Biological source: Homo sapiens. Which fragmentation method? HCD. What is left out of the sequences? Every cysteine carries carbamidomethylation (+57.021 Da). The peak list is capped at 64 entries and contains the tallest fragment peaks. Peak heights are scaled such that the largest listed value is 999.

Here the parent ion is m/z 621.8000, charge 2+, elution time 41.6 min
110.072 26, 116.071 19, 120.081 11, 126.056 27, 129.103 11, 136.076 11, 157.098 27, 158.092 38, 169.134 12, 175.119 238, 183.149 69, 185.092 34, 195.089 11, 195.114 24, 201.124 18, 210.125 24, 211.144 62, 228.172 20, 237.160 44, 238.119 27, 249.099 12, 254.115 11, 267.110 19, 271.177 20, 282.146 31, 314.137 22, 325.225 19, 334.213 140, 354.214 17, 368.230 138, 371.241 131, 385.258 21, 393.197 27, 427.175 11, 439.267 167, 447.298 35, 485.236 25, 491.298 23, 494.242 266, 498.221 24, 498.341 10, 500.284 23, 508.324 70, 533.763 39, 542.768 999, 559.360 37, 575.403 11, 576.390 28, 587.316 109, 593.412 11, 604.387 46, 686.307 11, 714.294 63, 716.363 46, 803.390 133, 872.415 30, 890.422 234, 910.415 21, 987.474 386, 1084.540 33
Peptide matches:
1. GTPPSSESEPVR	secure, 99%
Modified residues: none | Chemical formula: C51H83N15O21 | Bond coverage: 9 of 11 | Measured neutral mass: 1241.585 Da | Order not fixed by the main ion series: G1-T2, P10-V11
Peak assignments: 157.098 -> internal-PS-CO; 158.092 -> y1-NH3; 175.119 -> y1; 185.092 -> internal-PS; 195.114 -> internal-PP; 238.119 -> b3-H2O; 282.146 -> internal-PPS; 314.137 -> internal-SEP; 354.214 -> y3-NH3; 371.241 -> y3; 393.197 -> y7-H2O²⁺; 485.236 -> y9-H2O²⁺; 494.242 -> y9²⁺; 498.221 -> internal-PPSSE; 500.284 -> y4; 533.763 -> y10-H2O²⁺; 542.768 -> y10²⁺; 587.316 -> y5; 716.363 -> y6; 803.390 -> y7; 872.415 -> y8-H2O; 890.422 -> y8; 987.474 -> y9